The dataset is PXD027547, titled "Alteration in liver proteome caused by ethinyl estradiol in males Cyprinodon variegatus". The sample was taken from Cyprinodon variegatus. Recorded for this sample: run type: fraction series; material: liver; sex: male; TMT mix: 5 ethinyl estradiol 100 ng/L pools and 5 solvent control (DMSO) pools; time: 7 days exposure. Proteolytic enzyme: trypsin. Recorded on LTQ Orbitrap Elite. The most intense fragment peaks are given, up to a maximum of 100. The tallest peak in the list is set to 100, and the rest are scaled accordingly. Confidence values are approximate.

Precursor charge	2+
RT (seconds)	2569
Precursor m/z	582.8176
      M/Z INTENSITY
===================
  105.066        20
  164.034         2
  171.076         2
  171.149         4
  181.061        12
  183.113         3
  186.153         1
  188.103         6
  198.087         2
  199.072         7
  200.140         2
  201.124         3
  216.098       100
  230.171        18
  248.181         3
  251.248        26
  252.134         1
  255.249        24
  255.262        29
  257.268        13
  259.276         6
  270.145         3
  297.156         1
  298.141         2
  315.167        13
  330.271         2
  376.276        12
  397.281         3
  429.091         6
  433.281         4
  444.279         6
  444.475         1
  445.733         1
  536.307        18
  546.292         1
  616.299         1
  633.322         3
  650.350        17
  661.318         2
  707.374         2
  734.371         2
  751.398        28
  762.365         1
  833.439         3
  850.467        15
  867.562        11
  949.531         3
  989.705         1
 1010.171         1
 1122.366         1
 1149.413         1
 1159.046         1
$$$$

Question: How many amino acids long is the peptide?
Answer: 8 amino acid residues.

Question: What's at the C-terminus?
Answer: K, that is, lysine.

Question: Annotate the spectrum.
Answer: int. VT-H2O = 183.113; a2 = 188.103; b2-H2O = 198.087; b2-NH3 = 199.072; int. VT = 201.124; b2 = 216.098; tag ion = 230.171; b3-H2O = 297.156; b3-NH3 = 298.141; b3 = 315.167; y1 = 376.276; y2 = 536.307; y3-NH3 = 633.322; y3 = 650.350; y4-NH3 = 734.371; y4 = 751.398; y5-NH3 = 833.439; y5 = 850.467; y6 = 949.531

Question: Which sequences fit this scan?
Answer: SQVVTNC[Carbamidomethyl]K[TMT6plex], 99%

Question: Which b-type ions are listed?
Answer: b2 and b3.